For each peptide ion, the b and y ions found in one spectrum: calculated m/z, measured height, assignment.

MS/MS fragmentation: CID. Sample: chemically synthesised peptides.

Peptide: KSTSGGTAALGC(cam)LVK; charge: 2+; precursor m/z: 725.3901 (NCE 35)
216.134 : 15 "b2"
246.181 : 15 "y2"
317.182 : 12 "b3"
345.674 : 2 "b8^2+"
359.265 : 15 "y3"
381.193 : 5 "b9^2+"
404.214 : 10 "b4"
416.241 : 5 "y8^2+"
437.735 : 7 "b10^2+"
461.235 : 12 "b5"
466.765 : 7 "y9^2+"
495.276 : 5 "y10^2+"
518.257 : 15 "b6"
519.296 : 22 "y4"
523.787 : 10 "y11^2+"
546.261 : 20 "b12^2+"
567.303 : 10 "y12^2+"
576.317 : 98 "y5"
602.803 : 22 "b13^2+"
617.827 : 17 "y13^2+"
619.305 : 34 "b7"
652.337 : 37 "b14^2+"
661.343 : 41 "y14^2+"
689.401 : 76 "y6"
690.342 : 71 "b8"
760.439 : 63 "y7"
761.379 : 63 "b9"
831.476 : 73 "y8"
874.463 : 63 "b10"
931.484 : 22 "b11"
932.523 : 41 "y9"
989.545 : 59 "y10"
1046.566 : 90 "y11"
1091.515 : 29 "b12"
1133.598 : 78 "y12"
1204.599 : 51 "b13"
1234.646 : 100 "y13"
1303.667 : 78 "b14"
1321.678 : 90 "y14"

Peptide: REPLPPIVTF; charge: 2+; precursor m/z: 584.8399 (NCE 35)
166.086 : 3 "y1"
267.134 : 33 "y2"
345.700 : 5 "b6^2+"
366.202 : 6 "y3"
383.204 : 3 "b3"
402.242 : 11 "b7^2+"
451.777 : 35 "b8^2+"
479.286 : 6 "y4"
502.300 : 100 "b9^2+"
576.339 : 49 "y5"
593.341 : 18 "b5"
690.393 : 1 "b6"
786.476 : 2 "y7"
803.477 : 30 "b7"
902.546 : 59 "b8"
1003.594 : 7 "b9"

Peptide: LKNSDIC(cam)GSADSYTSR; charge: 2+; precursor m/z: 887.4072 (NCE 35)
262.151 : 1 "y2"
356.229 : 5 "b3"
363.199 : 5 "y3"
443.261 : 3 "b4"
444.716 : 2 "b8^2+"
472.209 : 2 "y9^2+"
523.750 : 2 "b10^2+"
526.262 : 9 "y4"
558.288 : 25 "b5"
613.294 : 81 "y5"
624.780 : 1 "b12^2+"
666.280 : 3 "y12^2+"
671.372 : 29 "b6"
706.312 : 2 "b13^2+"
709.796 : 3 "y13^2+"
728.321 : 19 "y6"
766.818 : 2 "y14^2+"
799.358 : 19 "y7"
800.351 : 3 "b15^2+"
831.403 : 37 "b7"
943.412 : 64 "y9"
975.456 : 8 "b9"
1046.494 : 9 "b10"
1103.442 : 100 "y10"
1161.521 : 59 "b11"
1216.526 : 74 "y11"
1248.552 : 5 "b12"
1331.553 : 15 "y12"
1411.616 : 7 "b13"
1418.585 : 23 "y13"
1512.663 : 4 "b14"
1532.628 : 42 "y14"
1599.696 : 3 "b15"

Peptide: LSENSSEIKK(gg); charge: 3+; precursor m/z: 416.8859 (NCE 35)
201.123 : 12 "b2"
251.671 : 5 "y3^2+"
261.156 : 5 "y1"
359.708 : 3 "y5^2+"
389.251 : 8 "y2"
403.224 : 3 "y6^2+"
444.209 : 2 "b4"
460.246 : 7 "y7^2+"
494.751 : 1 "b9^2+"
502.335 : 13 "y3"
524.767 : 39 "y8^2+"
531.241 : 3 "b5"
568.283 : 100 "y9^2+"
631.377 : 7 "y4"
718.409 : 3 "y5"
747.316 : 3 "b7"
805.441 : 2 "y6"

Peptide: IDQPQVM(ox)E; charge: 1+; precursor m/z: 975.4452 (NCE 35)
394.164 : 7 "y3"
582.288 : 6 "b5"
619.276 : 100 "y5"
681.357 : 31 "b6"
747.334 : 12 "y6"
828.392 : 35 "b7"

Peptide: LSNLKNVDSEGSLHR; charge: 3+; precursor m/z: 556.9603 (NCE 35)
175.119 : 12 "y1"
201.123 : 8 "b2"
213.135 : 13 "y3^2+"
256.651 : 6 "y4^2+"
278.676 : 4 "b5^2+"
285.161 : 18 "y5^2+"
312.178 : 21 "y2"
315.166 : 13 "b3"
349.683 : 5 "y6^2+"
385.232 : 15 "b7^2+"
393.199 : 46 "y7^2+"
425.262 : 22 "y3"
428.250 : 23 "b4"
442.745 : 32 "b8^2+"
450.712 : 6 "y8^2+"
486.261 : 13 "b9^2+"
500.246 : 33 "y9^2+"
512.294 : 28 "y4"
550.783 : 100 "b10^2+"
569.315 : 60 "y5"
579.293 : 3 "b11^2+"
621.315 : 29 "y11^2+"
670.388 : 26 "b6"
677.857 : 10 "y12^2+"
679.352 : 3 "b13^2+"
698.358 : 18 "y6"
734.879 : 40 "y13^2+"
747.881 : 8 "b14^2+"
769.457 : 21 "b7"
778.395 : 37 "y14^2+"
785.390 : 27 "y7"
884.484 : 23 "b8"
900.417 : 22 "y8"
971.516 : 6 "b9"
999.485 : 3 "y9"
1157.580 : 3 "b11"

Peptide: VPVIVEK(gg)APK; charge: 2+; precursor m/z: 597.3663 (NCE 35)
197.128 : 14 "b2"
244.166 : 11 "y2"
296.197 : 13 "b3"
315.203 : 11 "y3"
393.229 : 2 "y6^2+"
409.281 : 25 "b4"
449.771 : 2 "y7^2+"
499.306 : 7 "y8^2+"
508.349 : 12 "b5"
524.313 : 2 "b9^2+"
547.832 : 100 "y9^2+"
557.341 : 18 "y4"
637.392 : 8 "b6"
686.383 : 38 "y5"
785.452 : 72 "y6"
879.530 : 11 "b7"
898.536 : 51 "y7"
950.567 : 18 "b8"
997.604 : 24 "y8"
1047.620 : 1 "b9"
1094.657 : 3 "y9"

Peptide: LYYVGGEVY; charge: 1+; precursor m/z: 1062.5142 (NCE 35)
440.218 : 6 "b3"
524.235 : 3 "y5"
539.286 : 6 "b4"
596.308 : 4 "b5"
623.304 : 12 "y6"
653.329 : 4 "b6"
782.372 : 47 "b7"
786.367 : 13 "y7"
881.440 : 100 "b8"

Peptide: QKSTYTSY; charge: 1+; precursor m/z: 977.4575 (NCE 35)
344.193 : 14 "b3"
370.161 : 7 "y3"
445.241 : 9 "b4"
533.224 : 13 "y4"
608.304 : 40 "b5"
634.272 : 11 "y5"
709.352 : 53 "b6"
721.304 : 44 "y6"
796.384 : 100 "b7"
849.399 : 21 "y7"

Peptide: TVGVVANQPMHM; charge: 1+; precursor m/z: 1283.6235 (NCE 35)
418.158 : 3 "y3"
515.211 : 50 "y4"
527.319 : 1 "b6"
641.362 : 4 "b7"
643.269 : 6 "y5"
757.312 : 12 "y6"
769.420 : 20 "b8"
828.349 : 33 "y7"
927.418 : 37 "y8"
997.514 : 6 "b10"
1026.486 : 2 "y9"
1083.507 : 33 "y10"
1134.572 : 100 "b11"
1182.576 : 8 "y11"

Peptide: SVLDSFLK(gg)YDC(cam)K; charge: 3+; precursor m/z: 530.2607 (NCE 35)
187.108 : 7 "b2"
300.192 : 1 "b3"
307.143 : 3 "y2"
414.189 : 6 "y5^2+"
415.219 : 1 "b4"
422.170 : 2 "y3"
470.731 : 2 "y6^2+"
502.251 : 5 "b5"
544.266 : 1 "y7^2+"
585.234 : 6 "y4"
587.782 : 4 "y8^2+"
641.819 : 2 "b10^2+"
645.295 : 11 "y9^2+"
701.837 : 100 "y10^2+"
751.371 : 2 "y11^2+"
762.403 : 1 "b7"
827.372 : 1 "y5"

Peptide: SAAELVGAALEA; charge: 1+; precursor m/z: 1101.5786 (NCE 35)
472.240 : 1 "b5"
531.277 : 2 "y6"
571.309 : 6 "b6"
628.330 : 2 "b7"
630.346 : 3 "y7"
699.367 : 12 "b8"
743.430 : 3 "y8"
770.404 : 42 "b9"
872.472 : 1 "y9"
883.488 : 67 "b10"
943.509 : 1 "y10"
1012.531 : 100 "b11"
1014.547 : 3 "y11"

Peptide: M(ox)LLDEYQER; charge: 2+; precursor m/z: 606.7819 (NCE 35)
261.127 : 24 "b2"
304.162 : 8 "y2"
374.211 : 49 "b3"
432.220 : 15 "y3"
476.722 : 4 "y7^2+"
489.238 : 12 "b4"
533.264 : 1 "y8^2+"
595.283 : 25 "y4"
618.280 : 6 "b5"
724.326 : 21 "y5"
781.344 : 5 "b6"
839.353 : 100 "y6"
909.402 : 4 "b7"
952.437 : 73 "y7"
1038.445 : 4 "b8"
1065.521 : 2 "y8"